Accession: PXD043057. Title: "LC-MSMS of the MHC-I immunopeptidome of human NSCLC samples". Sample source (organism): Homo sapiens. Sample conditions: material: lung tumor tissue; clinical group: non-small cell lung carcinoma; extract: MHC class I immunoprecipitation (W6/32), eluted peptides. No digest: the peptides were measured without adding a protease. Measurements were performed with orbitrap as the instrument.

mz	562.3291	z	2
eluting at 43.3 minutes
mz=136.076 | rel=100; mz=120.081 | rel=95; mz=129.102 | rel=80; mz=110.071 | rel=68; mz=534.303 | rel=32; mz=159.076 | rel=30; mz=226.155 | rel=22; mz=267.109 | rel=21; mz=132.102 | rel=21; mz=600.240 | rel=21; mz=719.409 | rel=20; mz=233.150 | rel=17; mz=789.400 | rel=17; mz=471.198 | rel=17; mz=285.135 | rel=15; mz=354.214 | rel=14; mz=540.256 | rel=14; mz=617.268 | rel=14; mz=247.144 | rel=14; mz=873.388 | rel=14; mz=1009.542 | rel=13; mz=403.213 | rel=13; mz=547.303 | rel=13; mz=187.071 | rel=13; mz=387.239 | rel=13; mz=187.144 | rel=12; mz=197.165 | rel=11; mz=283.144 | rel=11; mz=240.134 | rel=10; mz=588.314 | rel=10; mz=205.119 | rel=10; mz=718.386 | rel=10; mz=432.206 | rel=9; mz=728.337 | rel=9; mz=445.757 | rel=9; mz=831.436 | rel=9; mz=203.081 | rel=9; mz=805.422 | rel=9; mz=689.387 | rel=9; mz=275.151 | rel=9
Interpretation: KYIPKQSFL
Confidence: probable
Modified residues: none; Formula: C55H86N12O13; Theoretical neutral mass: 1122.6437 Da; Precursor error: -0.1 ppm; Intensity explained: 32%; Species: Homo sapiens; Precursor neutral mass: 1122.644 Da; Stretches of unproven order: K1-I3, P4-F8
Fragment matches:
ion	m/z
imm Y	136.076
imm F	120.081
y1	132.102
y6	719.409
int(PKQ)	354.214
b3-18	387.239
int(PKQSF)	588.314